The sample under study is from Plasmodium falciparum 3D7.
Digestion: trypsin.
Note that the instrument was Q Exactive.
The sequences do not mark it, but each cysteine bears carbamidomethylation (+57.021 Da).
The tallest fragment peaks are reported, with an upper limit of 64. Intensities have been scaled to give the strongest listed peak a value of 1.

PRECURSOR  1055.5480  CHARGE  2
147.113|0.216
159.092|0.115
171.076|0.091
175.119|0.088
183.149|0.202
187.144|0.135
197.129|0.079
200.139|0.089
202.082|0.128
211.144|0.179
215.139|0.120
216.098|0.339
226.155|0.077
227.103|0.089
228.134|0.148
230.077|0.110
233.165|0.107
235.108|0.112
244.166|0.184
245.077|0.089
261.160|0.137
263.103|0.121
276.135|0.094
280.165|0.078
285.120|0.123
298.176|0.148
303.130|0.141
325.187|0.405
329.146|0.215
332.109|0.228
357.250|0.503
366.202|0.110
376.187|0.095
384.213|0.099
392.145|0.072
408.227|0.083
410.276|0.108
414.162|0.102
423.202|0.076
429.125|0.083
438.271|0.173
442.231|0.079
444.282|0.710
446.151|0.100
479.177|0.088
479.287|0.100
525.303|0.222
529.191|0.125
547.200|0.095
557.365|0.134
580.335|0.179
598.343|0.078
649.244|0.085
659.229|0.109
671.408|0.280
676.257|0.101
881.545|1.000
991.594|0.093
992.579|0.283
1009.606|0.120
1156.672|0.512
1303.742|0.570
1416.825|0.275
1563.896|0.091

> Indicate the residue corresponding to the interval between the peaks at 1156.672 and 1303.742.
The match is phenylalanine (F): gap 147.070, residue mass 147.068.

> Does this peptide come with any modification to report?
No, nothing to report.

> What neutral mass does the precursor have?
It is 2109.081 Da, since (m/z − 1.00728) × 2 gives that value.

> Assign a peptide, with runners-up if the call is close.
TNSEDFLFFQPINISPIK
Match confidence: confident

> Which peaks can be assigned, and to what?
- y1, 147.113
- y3, 357.250
- y4, 444.282
- y5, 557.365
- y6, 671.408
- y8, 881.545
- y9, 1009.606
- y10, 1156.672
- y11, 1303.742
- y12, 1416.825
- y13, 1563.896
- b2, 216.098
- b3, 303.130
- b5, 547.200
- y9-H2O, 991.594
- y9-NH3, 992.579
- b3-H2O, 285.120
- b4-H2O, 414.162
- b5-H2O, 529.191
- b6-H2O, 676.257
- int(PI-CO), 183.149
- int(IN-CO), 200.139
- int(NS), 202.082
- int(PI), 211.144
- int(IN), 228.134
- int(FL-CO), 233.165
- int(DF-CO), 235.108
- int(ED), 245.077
- int(FL), 261.160
- int(DF), 263.103
- int(FQ), 276.135
- int(ISP-H2O), 280.165
- int(ISP), 298.176
- int(PIN), 325.187
- int(SED), 332.109
- int(DFL), 376.187
- int(EDF), 392.145
- int(FLF), 408.227
- int(FFQ), 423.202
- int(PINI), 438.271
- int(NSED), 446.151
- int(SEDF), 479.177
- int(PINIS), 525.303